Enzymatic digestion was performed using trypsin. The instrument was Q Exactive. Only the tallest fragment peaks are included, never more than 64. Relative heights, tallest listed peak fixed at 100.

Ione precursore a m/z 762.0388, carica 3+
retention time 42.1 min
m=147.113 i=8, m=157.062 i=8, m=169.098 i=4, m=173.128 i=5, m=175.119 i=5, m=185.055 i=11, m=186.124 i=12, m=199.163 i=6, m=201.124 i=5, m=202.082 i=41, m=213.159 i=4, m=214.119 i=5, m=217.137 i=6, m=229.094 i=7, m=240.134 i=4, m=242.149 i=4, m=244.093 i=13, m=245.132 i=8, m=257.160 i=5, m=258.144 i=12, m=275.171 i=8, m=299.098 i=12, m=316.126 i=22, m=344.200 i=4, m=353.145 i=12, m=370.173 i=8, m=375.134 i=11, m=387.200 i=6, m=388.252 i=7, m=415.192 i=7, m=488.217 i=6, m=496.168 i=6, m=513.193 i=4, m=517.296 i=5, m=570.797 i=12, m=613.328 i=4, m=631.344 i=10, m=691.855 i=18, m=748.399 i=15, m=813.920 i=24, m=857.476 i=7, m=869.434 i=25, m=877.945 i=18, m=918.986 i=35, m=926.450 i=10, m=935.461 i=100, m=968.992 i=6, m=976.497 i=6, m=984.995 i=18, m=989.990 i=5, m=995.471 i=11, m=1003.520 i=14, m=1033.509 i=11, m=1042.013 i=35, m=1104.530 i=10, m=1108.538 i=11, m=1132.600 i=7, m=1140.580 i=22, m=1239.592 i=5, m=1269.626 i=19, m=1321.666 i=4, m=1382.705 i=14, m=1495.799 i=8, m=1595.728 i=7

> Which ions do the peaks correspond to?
[(147.113, "y1"), (275.171, "y2"), (388.252, "y3"), (517.296, "y4"), (631.344, "y5"), (1003.520, "y8"), (1140.580, "y9"), (570.797, "y9++"), (1269.626, "y10"), (1382.705, "y11"), (691.855, "y11++"), (1495.799, "y12"), (748.399, "y12++"), (813.920, "y13++"), (877.945, "y14++"), (935.461, "y15++"), (984.995, "y16++"), (1042.013, "y17++"), (202.082, "b2"), (316.126, "b3"), (415.192, "b4"), (257.160, "y2-H2O"), (258.144, "y2-NH3"), (613.328, "y5-H2O"), (869.434, "y14-NH3++"), (926.450, "y15-H2O++"), (1033.509, "y17-NH3++"), (185.055, "b2-NH3"), (299.098, "b3-NH3"), (513.193, "b5-NH3"), (387.200, "a4"), (186.124, "NV-CO internal"), (214.119, "NV internal"), (217.137, "ML-CO internal"), (229.094, "NN internal"), (242.149, "QL internal"), (244.093, "DQ internal"), (245.132, "ML internal"), (375.134, "DQM internal"), (488.217, "DQML internal")]

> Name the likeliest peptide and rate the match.
SNNVDQMLLEHQLMNELQK
Match confidence: near certain
Runners-up: none close

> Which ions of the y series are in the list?
y1, y2, y3, y4, y5, y8, y9, y10, y11, y12, y13, y14, y15, y16 and y17.

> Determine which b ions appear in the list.
b2, b3 and b4.